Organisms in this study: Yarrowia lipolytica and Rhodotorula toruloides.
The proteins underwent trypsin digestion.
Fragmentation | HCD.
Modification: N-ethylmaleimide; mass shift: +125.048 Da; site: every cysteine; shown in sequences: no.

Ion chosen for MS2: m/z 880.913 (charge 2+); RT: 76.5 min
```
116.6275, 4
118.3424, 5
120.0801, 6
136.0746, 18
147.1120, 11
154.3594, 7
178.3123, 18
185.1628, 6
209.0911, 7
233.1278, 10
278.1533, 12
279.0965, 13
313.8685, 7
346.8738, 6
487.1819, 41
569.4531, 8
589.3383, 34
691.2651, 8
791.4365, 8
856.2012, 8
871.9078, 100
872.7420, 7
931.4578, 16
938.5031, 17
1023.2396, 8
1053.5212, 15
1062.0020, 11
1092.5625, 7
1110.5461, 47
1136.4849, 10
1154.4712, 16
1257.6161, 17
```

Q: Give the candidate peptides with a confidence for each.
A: QPYDFGDFTTPTIMK
Estimated probability: 99%

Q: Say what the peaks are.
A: 120.0801 = imm(F), 136.0746 = imm(Y), 147.1120 = y1, 209.0911 = b2-17, 278.1533 = y2, 279.0965 = internal YD, 487.1819 = b4-17, 589.3383 = y5, 691.2651 = b6-17, 791.4365 = y7, 871.9078 = p-18^2, 938.5031 = y8, 1053.5212 = y9, 1110.5461 = y10, 1154.4712 = b10-18, 1257.6161 = y11

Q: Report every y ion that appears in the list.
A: y1, y2, y5, y7, y8, y9, y10 and y11.

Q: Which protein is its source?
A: RHTO0S07e09318g1_1 (RHTO0S_07e09318g, A0A061B8G6, Rhodotorula toruloides), residues 50 to 64; it is shared, with other genes numbering 1.

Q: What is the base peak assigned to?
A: At m/z 871.9078: p-18^2, corresponding to the whole peptide after loss of water.

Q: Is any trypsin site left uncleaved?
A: No missed sites.